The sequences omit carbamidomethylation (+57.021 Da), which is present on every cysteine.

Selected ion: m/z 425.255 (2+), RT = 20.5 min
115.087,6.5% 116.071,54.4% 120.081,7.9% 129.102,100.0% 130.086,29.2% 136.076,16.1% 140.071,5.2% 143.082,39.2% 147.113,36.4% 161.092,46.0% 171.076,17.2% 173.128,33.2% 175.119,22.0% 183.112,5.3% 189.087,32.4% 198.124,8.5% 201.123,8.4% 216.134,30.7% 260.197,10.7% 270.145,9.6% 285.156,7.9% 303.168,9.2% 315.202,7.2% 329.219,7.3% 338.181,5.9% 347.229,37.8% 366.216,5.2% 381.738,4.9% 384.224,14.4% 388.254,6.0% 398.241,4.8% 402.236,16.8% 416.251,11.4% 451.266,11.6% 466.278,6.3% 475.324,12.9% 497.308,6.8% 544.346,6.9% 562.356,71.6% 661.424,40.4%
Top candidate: STVSKSIK, firm, 99%
Modifications: none | Chemical formula: C36H68N10O13 | Bond coverage: 7 of 7 | Measured neutral mass: 848.495 Da | Order taken from the database: none
Identified fragments: y1-H2O at 129.102; y5 at 562.356; a2 at 161.092; y6 at 661.424; y3 at 347.229; y1 at 147.113; internal TV-CO at 173.128; b2 at 189.087; internal SK at 216.134; y1-NH3 at 130.086; b2-H2O at 171.076; internal VSKS at 402.236; y4 at 475.324; parent-H2O(2+) at 416.251; y2 at 260.197; b3-H2O at 270.145; internal SKS at 303.168; internal SK-H2O at 198.124; internal TV at 201.123; internal SKS-H2O at 285.156; y3-H2O at 329.219; internal VSK at 315.202; y5-H2O at 544.346; internal TV-H2O at 183.112; y7(2+) at 381.738

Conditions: Sample details: run type: standard. Which fragmentation method? HCD. Origin: chemical peptide synthesis.